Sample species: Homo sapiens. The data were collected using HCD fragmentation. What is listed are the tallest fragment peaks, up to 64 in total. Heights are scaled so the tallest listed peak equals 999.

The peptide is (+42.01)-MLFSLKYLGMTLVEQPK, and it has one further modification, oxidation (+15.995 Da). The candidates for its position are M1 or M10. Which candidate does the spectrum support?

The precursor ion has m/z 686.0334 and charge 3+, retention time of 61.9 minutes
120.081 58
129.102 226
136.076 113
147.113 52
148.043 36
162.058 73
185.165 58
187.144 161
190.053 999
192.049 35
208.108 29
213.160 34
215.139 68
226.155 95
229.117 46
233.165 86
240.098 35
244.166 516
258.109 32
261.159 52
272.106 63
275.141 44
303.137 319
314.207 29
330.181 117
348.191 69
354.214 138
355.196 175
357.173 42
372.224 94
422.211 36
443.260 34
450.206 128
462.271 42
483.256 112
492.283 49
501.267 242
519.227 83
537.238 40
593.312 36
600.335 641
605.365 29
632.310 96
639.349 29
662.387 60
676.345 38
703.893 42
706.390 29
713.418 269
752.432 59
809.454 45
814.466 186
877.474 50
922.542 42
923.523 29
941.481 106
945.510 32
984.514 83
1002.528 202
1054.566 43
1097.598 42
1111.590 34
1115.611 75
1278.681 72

Modification site M1, peptide (+42.01)-M(+15.99)LFSLKYLGMTLVEQPK. Supporting ion data: b1 at 190.053, b2 at 303.137 and y9 at 1002.528. Fit: M1, not M10.

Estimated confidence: 99%
Peak identities:
b1: 190.05
y5: 600.34
y2: 244.17
b2: 303.14
y6: 713.42
y4: 501.27
y1-H2O: 129.10
y9: 1002.53
y7: 814.47
y3-NH3: 355.20
internal TL-CO: 187.14
y3-H2O: 354.21
b3: 450.21
internal LFS-H2O: 330.18
imm. Y: 136.08
y4-H2O: 483.26
b7: 941.48
b5-H2O: 632.31
y2-H2O: 226.16
y3: 372.22
internal LF-CO: 233.17
b4-H2O: 519.23
y9-H2O: 984.51
y10: 1115.61
a1: 162.06
y11: 1278.68
internal LFS: 348.19
internal TL: 215.14
imm. F: 120.08
internal LV-CO: 185.17
y1: 147.11
internal LF: 261.16
y15++: 877.47
internal SLKY: 492.28
internal VE: 229.12
a2: 275.14
b8: 1054.57
internal KYLG: 462.27
y10-H2O: 1097.60
y12++: 703.89
b4: 537.24
a3: 422.21
internal EQ-H2O: 240.10
internal LV: 213.16
b9: 1111.59
y8: 945.51
internal EQ: 258.11
internal TLV: 314.21